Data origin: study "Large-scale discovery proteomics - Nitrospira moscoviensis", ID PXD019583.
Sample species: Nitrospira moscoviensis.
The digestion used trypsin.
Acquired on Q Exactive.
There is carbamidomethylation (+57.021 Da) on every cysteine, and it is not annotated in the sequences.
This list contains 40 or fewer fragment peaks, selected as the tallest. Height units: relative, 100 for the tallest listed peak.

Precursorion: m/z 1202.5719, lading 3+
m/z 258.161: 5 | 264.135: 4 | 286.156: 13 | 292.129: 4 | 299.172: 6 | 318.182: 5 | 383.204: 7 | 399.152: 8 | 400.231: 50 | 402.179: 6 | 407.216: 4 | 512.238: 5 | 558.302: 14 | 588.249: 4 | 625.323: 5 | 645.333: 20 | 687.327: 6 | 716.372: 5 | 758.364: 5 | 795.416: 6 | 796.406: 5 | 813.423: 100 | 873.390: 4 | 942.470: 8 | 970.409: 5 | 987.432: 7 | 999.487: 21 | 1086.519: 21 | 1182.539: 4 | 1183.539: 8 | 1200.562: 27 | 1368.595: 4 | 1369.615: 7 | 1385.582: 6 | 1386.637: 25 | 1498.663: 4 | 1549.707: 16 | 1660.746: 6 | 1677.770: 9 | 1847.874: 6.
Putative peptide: VWSQWADNPDGELLFGIQYWNSGEPASGTPAGR, 99%
Theoretical neutral mass: 3604.6648 Da; Precursor error: +8.1 ppm; Matched intensity: 95%; Bonds covered: 20 of 32; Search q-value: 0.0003; Taxon: Nitrospira moscoviensis; Order taken from the database: V1-W2, S3-W5, P9-E12, L14-F15, G16-I17, G28-T29, P30-R33
Assignments: {"813.423": "y9", "400.231": "y4", "1200.562": "y13", "1386.637": "y14", "999.487": "y11", "1086.519": "y12", "645.333": "y7", "1549.707": "y15", "558.302": "y6", "286.156": "b2", "1677.770": "y16", "942.470": "y10", "399.152": "internal PDGE", "1183.539": "y13-17", "1369.615": "y14-17", "987.432": "b8", "383.204": "y4-17", "687.327": "b5", "402.179": "internal WSQ", "1385.582": "b12", "299.172": "internal GIQ", "795.416": "y9-18", "1847.874": "y18", "512.238": "internal PDGEL", "625.323": "internal PDGELL", "970.409": "b8-17", "318.182": "internal LFG", "258.161": "a2", "758.364": "b6", "716.372": "y8", "407.216": "y9^2", "264.135": "internal QY-28", "873.390": "b7", "1498.663": "b13", "292.129": "internal QY"}